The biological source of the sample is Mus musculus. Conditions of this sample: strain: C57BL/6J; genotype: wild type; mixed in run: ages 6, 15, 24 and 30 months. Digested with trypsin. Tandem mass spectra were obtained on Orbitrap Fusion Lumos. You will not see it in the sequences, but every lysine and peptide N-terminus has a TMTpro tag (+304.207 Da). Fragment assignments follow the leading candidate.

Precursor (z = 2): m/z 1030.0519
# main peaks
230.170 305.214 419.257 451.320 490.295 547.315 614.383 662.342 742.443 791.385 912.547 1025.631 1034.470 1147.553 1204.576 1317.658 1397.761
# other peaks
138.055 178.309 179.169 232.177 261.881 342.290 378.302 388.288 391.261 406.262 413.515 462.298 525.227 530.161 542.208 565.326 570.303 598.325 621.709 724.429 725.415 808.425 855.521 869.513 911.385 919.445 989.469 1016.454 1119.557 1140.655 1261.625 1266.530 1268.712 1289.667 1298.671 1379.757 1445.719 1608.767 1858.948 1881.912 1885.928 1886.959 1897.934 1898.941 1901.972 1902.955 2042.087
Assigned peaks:
- cleaved tag, 305.214
- a1, 391.261
- b1, 419.257
- y1, 451.320
- a2, 462.298
- b2, 490.295
- b3, 547.315
- y2, 614.383
- b4, 662.342
- y3-H2O, 724.429
- y3-NH3, 725.415
- y3, 742.443
- b5, 791.385
- y4, 855.521
- y5, 912.547
- b6, 919.445
- b7-H2O, 1016.454
- y6, 1025.631
- b7, 1034.470
- a8, 1119.557
- y7, 1140.655
- b8, 1147.553
- b9, 1204.576
- y8, 1268.712
- a10, 1289.667
- b10, 1317.658
- y9-H2O, 1379.757
- y9, 1397.761
- b11, 1445.719
Top candidate: NAGN[+0.9840]EQDLGIQYK (confident)
Molecular formula: C77[13C]14H145N19[15N]4O30
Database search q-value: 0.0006
Protein match: Catenin alpha-1 (Ctnna1, P26231)
Precursor neutral mass: 2058.089 Da
Order not fixed by the main ion series: none